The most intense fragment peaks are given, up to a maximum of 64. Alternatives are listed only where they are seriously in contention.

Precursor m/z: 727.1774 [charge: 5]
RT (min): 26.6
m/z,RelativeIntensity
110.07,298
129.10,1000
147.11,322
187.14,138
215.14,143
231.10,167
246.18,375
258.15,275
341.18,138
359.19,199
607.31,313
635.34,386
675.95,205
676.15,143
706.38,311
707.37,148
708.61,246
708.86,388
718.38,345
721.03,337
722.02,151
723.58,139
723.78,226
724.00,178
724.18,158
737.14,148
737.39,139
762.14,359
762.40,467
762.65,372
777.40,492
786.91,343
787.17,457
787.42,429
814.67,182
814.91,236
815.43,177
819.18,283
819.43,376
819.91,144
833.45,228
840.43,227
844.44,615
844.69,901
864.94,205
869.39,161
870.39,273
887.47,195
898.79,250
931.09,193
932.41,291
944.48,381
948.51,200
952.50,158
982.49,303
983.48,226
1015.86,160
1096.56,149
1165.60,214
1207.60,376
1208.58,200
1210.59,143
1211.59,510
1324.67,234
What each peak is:
- y1 +K, 147.11
- y6, 607.31
- y7 +V, 706.38
- y9 +NK, 948.51
- y15++, 833.45
- y17++ +TH, 952.50
- y17+++, 635.34
- y21+++, 777.40
- y25+++, 898.79
- y26+++ +H, 944.48
- y28+++ +TI, 1015.86
- b3 +SGL, 258.15
- b4 +T, 359.19
- b17++, 864.94
- y1-H2O, 129.10
- b4-H2O, 341.18
- precursor-H2O^5, 723.58
- precursor-NH3^5, 723.78
- imm. H, 110.07
Assignment: SGLTEVTIHGGIHPDVDTHFQVETINKVNSATSK
Certainty: 0.90
PTMs: none
Formula: C157H251N45O54
Mass error: +6.3 ppm
Share of listed intensity explained: 31%
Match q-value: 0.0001
Taxon: Methanococcus maripaludis

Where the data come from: Species in the dataset: Nitratidesulfovibrio vulgaris str. Hildenborough and Methanococcus maripaludis S2. Sample conditions: treatment: monoculture; material: whole cells; medium: CCMA medium, anaerobic, 37 °C; time: stationary phase. Peptides were produced with trypsin as the protease. The peptide ions were fragmented by HCD; the mass spectrometer was Orbitrap Exploris 480.